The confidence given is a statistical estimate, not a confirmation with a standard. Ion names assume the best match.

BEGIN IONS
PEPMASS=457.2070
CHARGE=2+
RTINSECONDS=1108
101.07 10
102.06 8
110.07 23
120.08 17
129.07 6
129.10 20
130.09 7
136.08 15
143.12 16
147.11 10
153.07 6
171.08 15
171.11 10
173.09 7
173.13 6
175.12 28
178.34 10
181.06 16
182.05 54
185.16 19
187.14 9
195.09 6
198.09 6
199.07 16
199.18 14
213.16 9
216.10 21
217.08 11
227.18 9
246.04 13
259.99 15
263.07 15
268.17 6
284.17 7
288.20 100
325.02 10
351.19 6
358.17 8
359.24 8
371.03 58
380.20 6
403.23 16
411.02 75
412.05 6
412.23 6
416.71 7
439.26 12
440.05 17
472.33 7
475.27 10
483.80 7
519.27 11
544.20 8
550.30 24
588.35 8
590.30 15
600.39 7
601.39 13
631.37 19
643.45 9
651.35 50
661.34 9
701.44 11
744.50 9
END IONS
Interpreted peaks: 120.08: imm(F), 175.12: y1, 199.07: b2-CH4SO, 263.07: b2, 288.20: y2, 403.23: y3, 550.30: y4, 651.35: y5
Sequence: DM[Oxidation]TFDLR
Posterior probability: 99%
Chemical formula: C38H60N10O14S
Precursor error: -1.8 ppm
Intensity explained: 26%
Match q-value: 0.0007
Protein match: Prostate and testis expressed protein 3 (PATE3, B3GLJ2)
Organism: Homo sapiens

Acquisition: The sample was prepared from Homo sapiens. Conditions of this sample: material: sperm; extract: acid-extracted protamines, gel bands of protamine 1 and 2. The proteins underwent trypsin digestion. Spectrometer: Orbitrap Fusion Lumos.